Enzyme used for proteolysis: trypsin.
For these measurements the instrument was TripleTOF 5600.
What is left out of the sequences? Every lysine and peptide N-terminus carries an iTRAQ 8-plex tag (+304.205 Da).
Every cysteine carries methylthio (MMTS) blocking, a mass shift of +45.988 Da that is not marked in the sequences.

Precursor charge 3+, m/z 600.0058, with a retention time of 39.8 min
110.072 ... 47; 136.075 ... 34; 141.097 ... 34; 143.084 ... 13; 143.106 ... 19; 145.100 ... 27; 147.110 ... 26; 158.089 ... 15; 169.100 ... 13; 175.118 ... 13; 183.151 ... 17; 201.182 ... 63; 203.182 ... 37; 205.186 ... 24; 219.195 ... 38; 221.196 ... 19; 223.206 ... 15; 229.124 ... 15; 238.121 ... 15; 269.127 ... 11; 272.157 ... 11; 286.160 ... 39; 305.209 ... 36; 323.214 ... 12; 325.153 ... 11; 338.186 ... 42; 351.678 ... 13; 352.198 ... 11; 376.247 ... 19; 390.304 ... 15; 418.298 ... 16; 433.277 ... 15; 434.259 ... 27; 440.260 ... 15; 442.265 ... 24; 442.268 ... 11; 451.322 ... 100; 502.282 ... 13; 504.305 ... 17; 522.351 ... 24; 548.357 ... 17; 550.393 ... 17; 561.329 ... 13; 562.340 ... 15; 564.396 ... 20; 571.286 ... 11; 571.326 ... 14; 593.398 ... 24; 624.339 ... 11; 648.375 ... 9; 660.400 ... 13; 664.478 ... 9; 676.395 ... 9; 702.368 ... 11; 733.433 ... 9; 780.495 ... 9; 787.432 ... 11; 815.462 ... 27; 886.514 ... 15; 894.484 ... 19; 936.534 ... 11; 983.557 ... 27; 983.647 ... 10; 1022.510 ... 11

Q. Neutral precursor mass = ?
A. From (m/z − 1.00728) × 3 we get 1796.996 Da.

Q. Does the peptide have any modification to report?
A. None.

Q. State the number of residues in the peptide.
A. Residue count: 13.

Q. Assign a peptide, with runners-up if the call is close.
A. HEMLPASLIQAQR
ID confidence: almost certain, 98%

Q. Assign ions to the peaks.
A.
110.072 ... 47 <Imm-H>; 136.075 ... 34 <?>; 141.097 ... 34 <?>; 143.084 ... 13 <?>; 143.106 ... 19 <?>; 145.100 ... 27 <?>; 147.110 ... 26 <?>; 158.089 ... 15 <?>; 169.100 ... 13 <?>; 175.118 ... 13 <y1>; 183.151 ... 17 <?>; 201.182 ... 63 <?>; 203.182 ... 37 <?>; 205.186 ... 24 <?>; 219.195 ... 38 <?>; 221.196 ... 19 <?>; 223.206 ... 15 <?>; 229.124 ... 15 <?>; 238.121 ... 15 <?>; 269.127 ... 11 <?>; 272.157 ... 11 <?>; 286.160 ... 39 <b2^2>; 305.209 ... 36 <whole tag>; 323.214 ... 12 <?>; 325.153 ... 11 <?>; 338.186 ... 42 <?>; 351.678 ... 13 <b3^2>; 352.198 ... 11 <?>; 376.247 ... 19 <?>; 390.304 ... 15 <?>; 418.298 ... 16 <?>; 433.277 ... 15 <?>; 434.259 ... 27 <?>; 440.260 ... 15 <?>; 442.265 ... 24 <?>; 442.268 ... 11 <b1>; 451.322 ... 100 <?>; 502.282 ... 13 <y4>; 504.305 ... 17 <?>; 522.351 ... 24 <?>; 548.357 ... 17 <?>; 550.393 ... 17 <?>; 561.329 ... 13 <?>; 562.340 ... 15 <?>; 564.396 ... 20 <?>; 571.286 ... 11 <?>; 571.326 ... 14 <?>; 593.398 ... 24 <?>; 624.339 ... 11 <?>; 648.375 ... 9 <?>; 660.400 ... 13 <?>; 664.478 ... 9 <?>; 676.395 ... 9 <?>; 702.368 ... 11 <b3>; 733.433 ... 9 <?>; 780.495 ... 9 <?>; 787.432 ... 11 <?>; 815.462 ... 27 <y7>; 886.514 ... 15 <y8>; 894.484 ... 19 <b5-18>; 936.534 ... 11 <?>; 983.557 ... 27 <y9>; 983.647 ... 10 <?>; 1022.510 ... 11 <?>

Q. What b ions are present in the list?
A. b1, b2 and b3.

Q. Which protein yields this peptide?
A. 6-phosphogluconate dehydrogenase, decarboxylating (PGD, P52209), residues 435 to 447.